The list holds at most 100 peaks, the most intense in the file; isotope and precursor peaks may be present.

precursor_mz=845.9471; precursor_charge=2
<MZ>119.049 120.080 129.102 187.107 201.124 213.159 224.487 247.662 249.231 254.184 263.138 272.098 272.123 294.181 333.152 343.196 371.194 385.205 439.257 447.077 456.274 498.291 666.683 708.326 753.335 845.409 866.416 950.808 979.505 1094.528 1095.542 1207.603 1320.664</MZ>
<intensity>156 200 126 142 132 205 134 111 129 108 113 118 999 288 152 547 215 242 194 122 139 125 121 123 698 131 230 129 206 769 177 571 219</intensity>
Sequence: VGDVLLDIITQDDFK
Match confidence: 99%
PTMs: none | Molecular formula: C76H123N17O26 | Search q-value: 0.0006 | Species: Dictyostelium discoideum | Observed mass: 1689.880 Da | Order not shown by the fragments: V1-D3, T10-D13, F14-K15
Assignments:
294.181 y2
753.335 y6
866.416 y7
979.505 y8
1094.528 y9
1207.603 y10
272.123 b3
371.194 b4
129.102 a2
343.196 a4
213.159 int. VL
385.205 int. GDVL
120.080 imm F

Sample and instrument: Species listed for the study: Dictyostelium discoideum and Salmonella enterica subsp. enterica serovar Typhimurium str. 14028S. Sample conditions: fraction: gel slice 2. Peptides were produced with trypsin as the protease. The spectra come from Q Exactive, and fragmentation was by HCD.